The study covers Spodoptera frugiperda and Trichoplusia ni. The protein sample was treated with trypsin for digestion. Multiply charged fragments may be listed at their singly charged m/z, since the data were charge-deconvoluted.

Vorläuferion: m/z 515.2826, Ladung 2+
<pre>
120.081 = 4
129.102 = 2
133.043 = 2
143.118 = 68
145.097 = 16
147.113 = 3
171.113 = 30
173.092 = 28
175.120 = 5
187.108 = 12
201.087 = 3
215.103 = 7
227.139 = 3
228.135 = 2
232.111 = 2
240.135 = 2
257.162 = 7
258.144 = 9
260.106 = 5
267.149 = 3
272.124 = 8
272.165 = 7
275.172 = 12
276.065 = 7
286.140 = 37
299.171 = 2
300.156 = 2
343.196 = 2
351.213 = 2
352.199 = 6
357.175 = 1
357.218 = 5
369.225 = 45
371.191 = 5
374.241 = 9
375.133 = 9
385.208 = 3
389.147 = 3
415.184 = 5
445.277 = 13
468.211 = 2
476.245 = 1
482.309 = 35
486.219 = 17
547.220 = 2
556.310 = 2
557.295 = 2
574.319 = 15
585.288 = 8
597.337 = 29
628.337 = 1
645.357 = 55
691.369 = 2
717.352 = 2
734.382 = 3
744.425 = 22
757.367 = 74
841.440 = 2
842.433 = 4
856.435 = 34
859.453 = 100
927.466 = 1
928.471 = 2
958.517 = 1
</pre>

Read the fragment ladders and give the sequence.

The precursor appears at m/z 515.2826 with charge 2+; its neutral mass is 1028.551 Da.

y series, read from the C-terminus, beginning at water plus a proton (19.018):
y1 147.113: +128.095 = K
y2 275.172: +128.059 = Q
y3 374.241: +99.069 = V
y4 445.277: +71.036 = A
y5 574.319: +129.042 = E
y6 645.357: +71.038 = A
y7 744.425: +99.068 = V
y8 859.453: +115.028 = D
y9 958.517: +99.064 = V
MH+ exceeds the last y ion by 71.04, corresponding to A

In the b series, reading runs from the N-terminus and begins at a proton (1.007):
b2 171.113: +170.106 = perhaps A + V, or G + L/I (order unknown)
b3 286.140: +115.027 = D
b4 385.208: +99.068 = V
b6 585.288: +200.080 = perhaps A + E (order unknown)

Record: peptide AVDVAEAVQK, matched; mass 1028.550 Da, calculated.

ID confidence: 99%
Annotated peaks: y1-18 (129.102); a2 (143.118); y1 (147.113); b2 (171.113); internal-AE-28 (173.092); internal-VD-28 (187.108); internal-AE (201.087); internal-VD (215.103); internal-VQ (228.135); y2-18 (257.162); a3 (258.144); internal-AEA (272.124); y2 (275.172); b3 (286.140); internal-AVQ (299.171); internal-VAE (300.156); y3-17 (357.218); internal-VAEA (371.191); y3 (374.241); b4 (385.208); internal-DVAE (415.184); y4 (445.277); y5-18 (556.310); y5-17 (557.295); y5 (574.319); b6 (585.288); y6-17 (628.337); y6 (645.357); y7 (744.425); y8-18 (841.440); y8-17 (842.433); y8 (859.453); y9 (958.517)